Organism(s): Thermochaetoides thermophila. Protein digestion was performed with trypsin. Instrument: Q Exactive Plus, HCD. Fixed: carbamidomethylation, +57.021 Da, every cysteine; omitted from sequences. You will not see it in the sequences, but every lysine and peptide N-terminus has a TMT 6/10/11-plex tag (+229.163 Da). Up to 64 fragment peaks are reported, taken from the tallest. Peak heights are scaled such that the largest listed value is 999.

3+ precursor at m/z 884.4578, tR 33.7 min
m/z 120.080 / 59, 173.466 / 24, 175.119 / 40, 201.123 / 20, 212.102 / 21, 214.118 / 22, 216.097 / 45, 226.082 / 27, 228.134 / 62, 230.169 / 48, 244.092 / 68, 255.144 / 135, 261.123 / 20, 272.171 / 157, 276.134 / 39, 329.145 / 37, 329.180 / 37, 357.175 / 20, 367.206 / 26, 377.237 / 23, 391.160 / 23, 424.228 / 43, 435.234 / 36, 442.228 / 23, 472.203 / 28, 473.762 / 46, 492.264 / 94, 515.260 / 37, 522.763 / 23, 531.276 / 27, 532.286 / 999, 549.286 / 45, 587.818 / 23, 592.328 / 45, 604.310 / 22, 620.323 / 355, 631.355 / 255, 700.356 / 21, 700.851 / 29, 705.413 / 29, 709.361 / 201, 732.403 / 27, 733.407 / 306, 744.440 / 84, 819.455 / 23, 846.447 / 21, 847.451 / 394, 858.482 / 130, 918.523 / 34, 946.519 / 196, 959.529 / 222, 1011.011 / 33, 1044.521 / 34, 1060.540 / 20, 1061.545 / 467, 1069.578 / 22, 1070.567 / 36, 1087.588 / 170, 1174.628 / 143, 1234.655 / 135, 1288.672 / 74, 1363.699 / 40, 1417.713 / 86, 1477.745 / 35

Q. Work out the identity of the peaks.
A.
* 120.080 = immonium F
* 175.119 = y1
* 214.118 = internal NV
* 216.097 = internal TN
* 226.082 = internal NE-H2O
* 228.134 = internal LN
* 230.169 = cleaved tag
* 244.092 = internal NE
* 255.144 = y2-NH3
* 261.123 = internal PY
* 272.171 = y2
* 276.134 = internal FQ
* 329.145 = internal NVD
* 329.180 = internal TNL
* 357.175 = internal LNE
* 377.237 = b1
* 391.160 = internal NEF
* 435.234 = y3
* 442.228 = internal LNVD
* 472.203 = internal DLNE
* 492.264 = b2
* 515.260 = y4-NH3
* 531.276 = b3-H2O
* 532.286 = y4
* 549.286 = b3
* 592.328 = a4
* 620.323 = b4
* 631.355 = y5
* 705.413 = a5
* 733.407 = b5
* 744.440 = y6
* 819.455 = a6
* 847.451 = b6
* 858.482 = y7
* 918.523 = a7
* 946.519 = b7
* 959.529 = y8
* 1044.521 = b8-NH3
* 1061.545 = b8
* 1069.578 = y9-H2O
* 1070.567 = y9-NH3
* 1087.588 = y9
* 1174.628 = b9
* 1234.655 = y10
* 1288.672 = b10
* 1363.699 = y11
* 1417.713 = b11
* 1477.745 = y12

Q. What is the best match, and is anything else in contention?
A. FDGALNVDLNEFQTNLVPYPR 0.99